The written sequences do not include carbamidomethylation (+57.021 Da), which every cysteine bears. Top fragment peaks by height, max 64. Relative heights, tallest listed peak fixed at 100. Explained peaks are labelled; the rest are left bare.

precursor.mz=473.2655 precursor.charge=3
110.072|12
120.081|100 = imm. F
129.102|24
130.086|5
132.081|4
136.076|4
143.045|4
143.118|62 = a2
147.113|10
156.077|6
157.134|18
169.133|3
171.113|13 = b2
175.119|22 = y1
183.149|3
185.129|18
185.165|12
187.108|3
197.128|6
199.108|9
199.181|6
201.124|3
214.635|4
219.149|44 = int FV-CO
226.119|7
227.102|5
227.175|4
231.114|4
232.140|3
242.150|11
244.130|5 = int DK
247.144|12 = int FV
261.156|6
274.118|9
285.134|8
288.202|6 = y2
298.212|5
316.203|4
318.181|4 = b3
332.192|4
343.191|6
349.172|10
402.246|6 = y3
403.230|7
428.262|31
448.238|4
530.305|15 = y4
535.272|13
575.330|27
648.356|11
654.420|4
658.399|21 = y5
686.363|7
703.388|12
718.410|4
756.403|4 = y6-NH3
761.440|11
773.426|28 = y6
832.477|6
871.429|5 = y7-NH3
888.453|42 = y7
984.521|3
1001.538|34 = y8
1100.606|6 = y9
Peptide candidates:
  GLFVIDDKQNLR (secure, 99%)
Mods: none
Elemental formula: C63H104N18O19
Matched intensity: 53%
Bonds covered: 10 of 11
Measured neutral mass: 1416.775 Da
Residues the ladder does not order: G1-L2

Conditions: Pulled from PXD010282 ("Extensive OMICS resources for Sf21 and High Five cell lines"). Organisms in this study: Spodoptera frugiperda and Trichoplusia ni. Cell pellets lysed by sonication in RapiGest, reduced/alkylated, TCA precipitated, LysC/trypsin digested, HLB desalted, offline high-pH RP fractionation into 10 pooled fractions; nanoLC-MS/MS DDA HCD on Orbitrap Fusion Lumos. Conditions of this sample: strain: Sf21; material: cells; extract: tryptic peptides, high pH reversed-phase prefractionated; method: MaxQuant Andromeda peak list, HCD FTMS. Proteins were subjected to digestion with trypsin. Note that fragments of known charge are reported as if singly charged.